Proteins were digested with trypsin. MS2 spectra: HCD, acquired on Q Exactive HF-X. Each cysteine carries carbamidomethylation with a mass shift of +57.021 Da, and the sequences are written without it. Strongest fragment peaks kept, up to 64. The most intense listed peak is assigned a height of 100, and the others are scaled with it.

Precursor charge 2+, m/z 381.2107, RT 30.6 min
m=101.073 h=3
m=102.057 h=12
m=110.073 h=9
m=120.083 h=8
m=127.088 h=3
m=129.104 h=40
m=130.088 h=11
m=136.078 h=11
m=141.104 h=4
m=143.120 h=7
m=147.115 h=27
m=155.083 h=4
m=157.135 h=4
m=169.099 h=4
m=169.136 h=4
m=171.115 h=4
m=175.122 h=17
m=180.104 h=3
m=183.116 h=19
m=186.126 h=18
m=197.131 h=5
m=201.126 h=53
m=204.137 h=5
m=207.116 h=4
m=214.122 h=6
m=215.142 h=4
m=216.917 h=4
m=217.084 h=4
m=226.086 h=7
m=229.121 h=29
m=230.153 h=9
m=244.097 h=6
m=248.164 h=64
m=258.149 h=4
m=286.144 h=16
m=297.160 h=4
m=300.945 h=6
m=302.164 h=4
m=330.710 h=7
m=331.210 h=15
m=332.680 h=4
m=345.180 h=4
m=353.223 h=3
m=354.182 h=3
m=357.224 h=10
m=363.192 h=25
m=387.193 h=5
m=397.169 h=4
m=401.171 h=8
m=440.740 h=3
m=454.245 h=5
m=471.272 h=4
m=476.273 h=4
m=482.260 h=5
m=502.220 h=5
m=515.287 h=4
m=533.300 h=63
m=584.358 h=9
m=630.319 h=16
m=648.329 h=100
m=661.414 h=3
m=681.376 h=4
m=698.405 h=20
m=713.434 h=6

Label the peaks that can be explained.
- y1, 147.115
- y2, 248.164
- y3, 363.192
- y4, 476.273
- y5, 533.300
- y6, 648.329
- b2, 229.121
- b3, 286.144
- y1-18, 129.104
- y1-17, 130.088
- y2-18, 230.153
- y3-18, 345.180
- y5-18, 515.287
- y6-18, 630.319
- a2, 201.126
- a3, 258.149
- internal GI-28, 143.120
- internal GI, 171.115
- internal DT, 217.084
- internal GIDT, 387.193
- internal DGID, 401.171

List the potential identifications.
{"IDGIDTK": "99%"}

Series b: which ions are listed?
b2 and b3.

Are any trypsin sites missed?
None were missed.

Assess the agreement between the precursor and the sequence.
m/z calculated: 381.2056. Resulting error: +13.3 ppm.